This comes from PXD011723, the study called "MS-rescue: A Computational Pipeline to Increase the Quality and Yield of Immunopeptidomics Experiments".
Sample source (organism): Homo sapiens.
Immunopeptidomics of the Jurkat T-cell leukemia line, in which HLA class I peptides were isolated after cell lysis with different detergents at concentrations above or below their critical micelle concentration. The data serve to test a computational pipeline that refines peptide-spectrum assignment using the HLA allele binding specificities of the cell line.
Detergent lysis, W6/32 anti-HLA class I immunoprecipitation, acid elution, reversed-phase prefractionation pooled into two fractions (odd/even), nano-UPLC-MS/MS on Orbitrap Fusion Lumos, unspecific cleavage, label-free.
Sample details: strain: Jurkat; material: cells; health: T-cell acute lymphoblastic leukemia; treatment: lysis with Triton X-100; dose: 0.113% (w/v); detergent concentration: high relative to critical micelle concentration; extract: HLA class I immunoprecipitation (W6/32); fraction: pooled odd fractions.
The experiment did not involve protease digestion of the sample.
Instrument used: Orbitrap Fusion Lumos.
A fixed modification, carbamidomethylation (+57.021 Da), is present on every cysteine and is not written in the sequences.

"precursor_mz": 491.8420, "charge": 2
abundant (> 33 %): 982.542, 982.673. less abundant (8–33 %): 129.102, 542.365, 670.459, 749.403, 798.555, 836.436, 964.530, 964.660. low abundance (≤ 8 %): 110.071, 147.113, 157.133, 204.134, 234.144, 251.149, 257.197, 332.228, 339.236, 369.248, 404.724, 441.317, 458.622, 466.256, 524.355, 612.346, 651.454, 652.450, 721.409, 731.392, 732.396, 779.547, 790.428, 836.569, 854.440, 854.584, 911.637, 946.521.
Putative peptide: ALKKPIKGK (very strong)
Modifications: none
Formula: C46H87N13O10
Calculated mass: 981.6699 Da
Cleavages seen: 7 of 8
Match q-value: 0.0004
Source protein: N-lysine methyltransferase KMT5A (KMT5A, Q9NQR1)
Position in protein: 197-205
Residues whose order the peaks leave open: P5-I6
Peak identities:
982.673  parent
798.555  y7
129.102  y1-H2O
542.365  y5
670.459  y6
911.637  y8
779.547  b7
157.133  a2
204.134  y2
147.113  y1
836.569  b8
332.228  y3
651.454  b6
441.317  b4